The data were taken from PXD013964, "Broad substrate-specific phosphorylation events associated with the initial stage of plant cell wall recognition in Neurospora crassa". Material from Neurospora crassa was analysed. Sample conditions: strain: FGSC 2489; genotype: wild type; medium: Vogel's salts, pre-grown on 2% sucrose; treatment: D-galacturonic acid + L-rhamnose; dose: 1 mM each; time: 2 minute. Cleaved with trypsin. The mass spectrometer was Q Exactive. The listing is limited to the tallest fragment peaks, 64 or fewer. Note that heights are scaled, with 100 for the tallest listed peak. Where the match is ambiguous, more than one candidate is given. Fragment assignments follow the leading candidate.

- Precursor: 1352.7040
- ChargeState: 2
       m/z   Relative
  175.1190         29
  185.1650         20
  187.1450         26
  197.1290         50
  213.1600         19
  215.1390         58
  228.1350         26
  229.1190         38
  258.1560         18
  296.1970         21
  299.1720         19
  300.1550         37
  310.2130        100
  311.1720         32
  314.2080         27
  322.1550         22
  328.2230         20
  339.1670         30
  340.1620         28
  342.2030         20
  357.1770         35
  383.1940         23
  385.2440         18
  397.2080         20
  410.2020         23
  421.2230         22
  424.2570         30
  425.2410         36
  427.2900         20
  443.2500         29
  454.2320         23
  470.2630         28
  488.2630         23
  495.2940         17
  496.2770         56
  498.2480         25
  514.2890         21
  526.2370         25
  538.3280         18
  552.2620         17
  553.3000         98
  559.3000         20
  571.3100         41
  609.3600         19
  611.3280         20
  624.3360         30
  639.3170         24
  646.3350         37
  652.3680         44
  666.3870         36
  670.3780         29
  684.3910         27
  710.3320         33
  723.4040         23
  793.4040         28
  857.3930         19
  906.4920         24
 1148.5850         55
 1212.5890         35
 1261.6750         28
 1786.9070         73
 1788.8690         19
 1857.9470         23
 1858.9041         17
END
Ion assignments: y1 = 175.1190; y2 = 322.1550; y3 = 421.2230; y4 = 552.2620; y6 = 710.3320; y7 = 857.3930; y11 = 1212.5890; b2 = 215.1390; b3 = 328.2230; b4 = 427.2900; b7 = 684.3910; y2-CH4SO = 258.1560; y4-CH4SO = 488.2630; y5-CH4SO = 559.3000; y6-CH4SO = 646.3350; y7-CH4SO = 793.4040; y8-CH4SO = 906.4920; y11-CH4SO = 1148.5850; y12-CH4SO = 1261.6750; y18-CH4SO = 1786.9070; y19-CH4SO = 1857.9470; b2-H2O = 197.1290; b3-H2O = 310.2130; b5-H2O = 538.3280; b6-H2O = 609.3600; b7-H2O = 666.3870; a2 = 187.1450; int(AGV) = 228.1350; int(TIV-H2O) = 296.1970; int(GQL) = 299.1720; int(VEA) = 300.1550; int(TIV) = 314.2080; int(PGGGA) = 340.1620; int(IVE) = 342.2030; int(VEAG) = 357.1770; int(TIVE) = 443.2500; int(PGGGAW) = 526.2370
Sequences that fit: {"ITIVEAGVAPGGGAWLGGQLFSAMVM[+15.9949]R": "90%"}
Calculated mass: 2703.3877 Da
Explained intensity: 59%
Backbone bonds with an ion: 11 of 26
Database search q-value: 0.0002
Species: Neurospora crassa
Observed mass: 2703.393 Da
Order taken from the database: I1-T2, E5-G7, V8-L16, G17-L20, S22-A23